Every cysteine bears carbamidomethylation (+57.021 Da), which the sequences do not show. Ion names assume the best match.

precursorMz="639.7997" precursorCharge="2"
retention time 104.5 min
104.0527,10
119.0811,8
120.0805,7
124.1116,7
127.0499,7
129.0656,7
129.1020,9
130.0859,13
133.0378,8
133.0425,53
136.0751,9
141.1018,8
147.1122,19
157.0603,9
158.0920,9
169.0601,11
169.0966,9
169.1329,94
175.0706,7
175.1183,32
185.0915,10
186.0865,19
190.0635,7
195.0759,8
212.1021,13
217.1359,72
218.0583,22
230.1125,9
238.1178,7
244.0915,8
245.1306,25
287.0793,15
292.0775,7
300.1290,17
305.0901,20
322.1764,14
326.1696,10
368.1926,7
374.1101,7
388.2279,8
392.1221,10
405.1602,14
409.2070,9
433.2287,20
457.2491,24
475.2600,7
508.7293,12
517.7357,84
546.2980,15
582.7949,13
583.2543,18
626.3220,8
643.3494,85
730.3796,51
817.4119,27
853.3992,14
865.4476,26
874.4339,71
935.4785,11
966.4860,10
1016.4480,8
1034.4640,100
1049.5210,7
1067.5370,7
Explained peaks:
ion	m/z
y1+	175.12
y3+	388.23
y4+	475.26
y5+	546.30
y6+	643.35
y6++	322.18
y7+	730.38
y8+	817.41
y8++	409.21
y9+	874.43
y10+	1034.46
y10++	517.74
y11++	583.25
b2+	245.13
b3+	405.16
y1-NH3+	158.09
y4-H2O+	457.25
y6-NH3+	626.32
y10-H2O+	1016.45
y10-H2O++	508.73
a2+	217.14
int(PA-CO)	141.10
int(SS-H2O)	157.06
int(PA)	169.10
int(SS)	175.07
int(SP)	185.09
int(CG-CO)	190.06
int(CG)	218.06
int(CGS-H2O)	287.08
int(MC)	292.08
int(CGS)	305.09
int(CGSS)	392.12
M immonium	104.05
C(cam) immonium	133.04
Rank 1: LMCGSSPASNVR
ID confidence: firm
Chemical formula: C50H87N17O18S2 | Theoretical neutral mass: 1277.5856 Da | Matched intensity: 68% | Bonds covered: 10 of 11 | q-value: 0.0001 | Source protein: Bm2964 (Bm2964, A0A0I9N5M5) | Protein positions: 28-39 | Neutral mass: 1277.585 Da | Stretches of unproven order: N10-V11

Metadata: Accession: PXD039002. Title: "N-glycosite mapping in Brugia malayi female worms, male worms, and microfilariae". The sample was prepared from Brugia malayi. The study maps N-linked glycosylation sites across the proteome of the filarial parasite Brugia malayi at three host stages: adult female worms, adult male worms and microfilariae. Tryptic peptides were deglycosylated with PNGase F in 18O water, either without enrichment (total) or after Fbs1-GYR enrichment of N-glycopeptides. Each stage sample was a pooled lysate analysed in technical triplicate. Sample conditions: material: whole worms; time: adult male; treatment: PNGase F deglycosylation in 18O water; extract: total tryptic peptides (no enrichment). The digesting enzyme was trypsin. Instrument = Q Exactive.